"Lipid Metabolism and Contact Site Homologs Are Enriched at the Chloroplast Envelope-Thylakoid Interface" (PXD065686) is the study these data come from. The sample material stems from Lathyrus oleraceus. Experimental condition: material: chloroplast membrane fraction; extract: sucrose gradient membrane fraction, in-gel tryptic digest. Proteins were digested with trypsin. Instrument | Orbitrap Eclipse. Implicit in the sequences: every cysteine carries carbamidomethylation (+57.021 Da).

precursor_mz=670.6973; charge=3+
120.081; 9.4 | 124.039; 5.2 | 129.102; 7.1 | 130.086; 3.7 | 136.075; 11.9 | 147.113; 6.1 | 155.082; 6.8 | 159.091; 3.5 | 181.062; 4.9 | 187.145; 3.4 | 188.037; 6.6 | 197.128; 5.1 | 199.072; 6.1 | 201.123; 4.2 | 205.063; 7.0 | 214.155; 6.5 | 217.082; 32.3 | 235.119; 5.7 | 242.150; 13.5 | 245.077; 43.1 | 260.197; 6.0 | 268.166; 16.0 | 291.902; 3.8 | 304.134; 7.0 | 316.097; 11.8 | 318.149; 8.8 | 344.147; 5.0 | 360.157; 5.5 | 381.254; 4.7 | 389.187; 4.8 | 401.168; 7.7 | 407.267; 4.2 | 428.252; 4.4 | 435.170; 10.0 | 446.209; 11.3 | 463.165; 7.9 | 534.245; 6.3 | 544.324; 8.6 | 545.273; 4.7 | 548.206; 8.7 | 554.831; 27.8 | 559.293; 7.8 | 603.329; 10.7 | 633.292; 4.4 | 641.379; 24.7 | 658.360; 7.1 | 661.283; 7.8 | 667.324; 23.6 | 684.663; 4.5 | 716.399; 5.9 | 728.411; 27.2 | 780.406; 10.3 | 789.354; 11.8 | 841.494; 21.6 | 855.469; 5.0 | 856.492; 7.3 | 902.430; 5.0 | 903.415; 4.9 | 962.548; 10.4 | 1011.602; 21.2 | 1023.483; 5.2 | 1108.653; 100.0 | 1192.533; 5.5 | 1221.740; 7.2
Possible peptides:
1. DEVGM[Oxidation]LQIPGLISPHFLK	99%
Formula: C92H148N22O26S
Monoisotopic mass: 2009.0656 Da
Precursor error: +2.2 ppm
Matched intensity: 70%
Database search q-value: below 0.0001
Protein match: DM2 domain-containing protein (KIW84_046496, A0A9D5AYQ2)
Location: 119-136
Taxon: Pisum sativum
Precursor neutral mass: 2009.070 Da
Residues whose order the peaks leave open: D1-E2, G10-L11
Identified fragments: y10 at 1108.653, b2 at 245.077, a2 at 217.082, y10^2 at 554.831, y6 at 728.411, y5 at 641.379, y7 at 841.494, y9 at 1011.602, internal-IPG at 268.166, internal-LQ at 242.150, b7 at 789.354, internal-GM[Oxidation]LQ at 446.209, Imm-F at 120.081, internal-GM[Oxidation]L at 318.149, b5 at 548.206, y4 at 544.324, b6 at 661.283, b4 at 401.168, y11 at 1221.740, y1-18 at 129.102, internal-VGM[Oxidation] at 304.134, internal-GM[Oxidation] at 205.063, internal-PG at 155.082, internal-LQ-28 at 214.155, y1 at 147.113, y2 at 260.197, internal-PH at 235.119, b3 at 344.147, b8 at 902.430, internal-M[Oxidation]LQ at 389.187, internal-IPGL at 381.254, a6 at 633.292, internal-IS at 201.123, y3 at 407.267, y1-17 at 130.086